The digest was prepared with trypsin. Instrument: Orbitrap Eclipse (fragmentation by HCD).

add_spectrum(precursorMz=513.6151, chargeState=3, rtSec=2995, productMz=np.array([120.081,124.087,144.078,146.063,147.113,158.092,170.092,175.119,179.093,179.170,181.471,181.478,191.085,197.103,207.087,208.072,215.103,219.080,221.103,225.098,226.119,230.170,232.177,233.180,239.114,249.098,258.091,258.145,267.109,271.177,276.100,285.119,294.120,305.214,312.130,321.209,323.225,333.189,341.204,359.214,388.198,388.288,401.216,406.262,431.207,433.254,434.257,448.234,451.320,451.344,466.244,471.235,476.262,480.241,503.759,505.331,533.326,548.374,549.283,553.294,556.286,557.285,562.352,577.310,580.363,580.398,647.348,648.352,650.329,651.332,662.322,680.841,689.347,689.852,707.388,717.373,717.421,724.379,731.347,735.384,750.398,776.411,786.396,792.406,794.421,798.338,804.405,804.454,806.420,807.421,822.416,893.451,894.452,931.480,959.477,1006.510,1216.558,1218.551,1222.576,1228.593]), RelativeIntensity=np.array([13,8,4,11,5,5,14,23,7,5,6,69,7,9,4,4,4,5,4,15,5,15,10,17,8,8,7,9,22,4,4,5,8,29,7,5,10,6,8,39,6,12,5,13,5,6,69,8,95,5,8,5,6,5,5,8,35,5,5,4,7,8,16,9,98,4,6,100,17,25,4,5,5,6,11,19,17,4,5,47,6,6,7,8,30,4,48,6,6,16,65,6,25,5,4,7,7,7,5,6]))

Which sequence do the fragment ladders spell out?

The precursor at m/z 513.6151 with charge 3+ has a neutral mass of 1537.823 Da.

In the y series, reading runs from the C-terminus and begins at water plus a proton (19.018):
y1 451.320: +432.302 = K(+304.21)
y2 580.363: +129.043 = E
y3 717.421: +137.058 = H
y4 804.454: +87.033 = S
y6 1006.510: +202.056 = a gap that may be D + S (this step gives no order)
From the last y ion to the whole peptide (MH+): 532.32 = a gap that may be D + L/I, or E + V, after taking off the terminal +304.21 (this step gives no order)

b ladder (N-terminus first), start = proton (1.007):
b1 434.257: +433.250 = E with the terminal +304.21
b2 533.326: +99.069 = V
b3 648.352: +115.026 = D
b4 735.384: +87.032 = S
b5 822.416: +87.032 = S
b6 959.477: +137.061 = H
What is left from the last b ion to MH+ less water: 561.34 = a gap that may be E + K(+304.21) (this step gives no order)

Calculated mass 1537.823 Da; matched peptide (+304.21)-EVDSSHEK(+304.21).

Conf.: 99%
Fragment assignments: 197.103 [internal SH-CO], 207.087 [internal SH-H2O], 215.103 [internal VD], 225.098 [internal SH], 239.114 [internal HE-CO], 249.098 [internal HE-H2O], 267.109 [internal HE], 294.120 [internal SSH-H2O], 305.214 [cleaved tag], 312.130 [internal SSH], 359.214 [y3++], 406.262 [a1], 434.257 [b1], 451.320 [y1], 471.235 [b6-H2O++], 480.241 [b6++], 503.759 [y6++], 505.331 [a2], 533.326 [b2], 553.294 [y7++], 562.352 [y2-H2O], 580.363 [y2], 648.352 [b3], 707.388 [a4], 717.373 [b4-H2O], 717.421 [y3], 735.384 [b4], 794.421 [a5], 804.405 [b5-H2O], 804.454 [y4], 822.416 [b5], 931.480 [a6], 959.477 [b6], 1006.510 [y6]